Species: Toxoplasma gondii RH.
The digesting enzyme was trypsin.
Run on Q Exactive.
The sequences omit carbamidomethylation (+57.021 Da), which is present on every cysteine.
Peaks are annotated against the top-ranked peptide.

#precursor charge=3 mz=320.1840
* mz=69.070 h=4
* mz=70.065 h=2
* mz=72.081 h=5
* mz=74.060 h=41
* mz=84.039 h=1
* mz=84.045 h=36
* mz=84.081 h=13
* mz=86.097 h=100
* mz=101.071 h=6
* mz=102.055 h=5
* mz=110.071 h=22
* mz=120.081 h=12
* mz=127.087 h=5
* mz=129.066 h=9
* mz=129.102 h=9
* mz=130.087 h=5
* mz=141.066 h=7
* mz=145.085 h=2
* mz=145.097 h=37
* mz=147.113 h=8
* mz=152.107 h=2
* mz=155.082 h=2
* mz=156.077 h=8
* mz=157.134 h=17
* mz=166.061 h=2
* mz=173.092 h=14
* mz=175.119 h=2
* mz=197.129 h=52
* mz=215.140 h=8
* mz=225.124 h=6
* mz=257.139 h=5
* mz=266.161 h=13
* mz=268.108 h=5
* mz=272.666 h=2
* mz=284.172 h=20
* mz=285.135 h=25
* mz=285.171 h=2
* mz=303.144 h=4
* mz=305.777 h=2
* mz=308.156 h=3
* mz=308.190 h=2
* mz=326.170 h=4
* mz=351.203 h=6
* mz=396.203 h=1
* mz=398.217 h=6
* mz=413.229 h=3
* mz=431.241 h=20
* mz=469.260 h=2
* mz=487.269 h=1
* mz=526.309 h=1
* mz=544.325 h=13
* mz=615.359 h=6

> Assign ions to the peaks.
ion	m/z
y1	147.113
y1^2	74.060
y2	284.172
y3	431.241
y4	544.325
y4^2	272.666
y5	615.359
y1-18	129.102
y1-17	130.087
y2-18	266.161
y3-18	413.229
b2-18	225.124
b3-18	326.170
a1	102.055
a2	215.140
TA-28 internal	145.097
TA-18 internal	155.082
TA internal	173.092
FH-28 internal	257.139
FH internal	285.135
IFH internal	398.217
AIFH internal	469.260
immonium E-18	84.045
immonium K-17	84.081
immonium L/I	86.097
immonium H	110.071
immonium F	120.081

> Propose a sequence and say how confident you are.
ELTAIFHK
Match confidence: 99%

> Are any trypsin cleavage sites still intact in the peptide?
Count: 0.

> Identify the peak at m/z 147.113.
The peak at m/z 147.113 is assigned to y1, which represents the last residue (K), charge 1+.

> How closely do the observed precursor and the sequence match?
The calculated value is m/z 320.1834, and the resulting error is +1.9 ppm.